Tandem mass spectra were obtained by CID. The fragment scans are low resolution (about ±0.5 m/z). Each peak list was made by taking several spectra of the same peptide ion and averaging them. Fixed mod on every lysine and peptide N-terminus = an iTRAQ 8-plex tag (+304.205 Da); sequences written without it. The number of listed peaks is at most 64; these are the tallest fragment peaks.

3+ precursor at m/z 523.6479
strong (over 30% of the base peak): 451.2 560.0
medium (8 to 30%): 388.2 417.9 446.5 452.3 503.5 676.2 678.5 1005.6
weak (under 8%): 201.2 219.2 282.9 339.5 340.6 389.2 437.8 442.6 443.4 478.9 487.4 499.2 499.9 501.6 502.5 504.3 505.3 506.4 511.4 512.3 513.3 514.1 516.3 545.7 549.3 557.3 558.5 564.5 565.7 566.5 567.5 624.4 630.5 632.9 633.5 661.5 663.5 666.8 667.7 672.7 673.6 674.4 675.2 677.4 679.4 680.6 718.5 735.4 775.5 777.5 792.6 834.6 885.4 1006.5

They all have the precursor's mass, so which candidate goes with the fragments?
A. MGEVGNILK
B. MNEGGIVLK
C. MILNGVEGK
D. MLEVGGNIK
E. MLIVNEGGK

Option: D; peptide: MLEVGGNIK.

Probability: 99%
Marked peaks:
  388.2 y5-NH3++
  417.9 b5++
  446.5 y6++ or b6++
  451.2 y1
  452.3 y1 isotope
  503.5 b7++
  549.3 b2
  560.0 b8++
  564.5 y2
  678.5 y3
  679.4 y3 isotope
  777.5 b4
  792.6 y5
  834.6 b5
  1005.6 b7
  1006.5 b7 isotope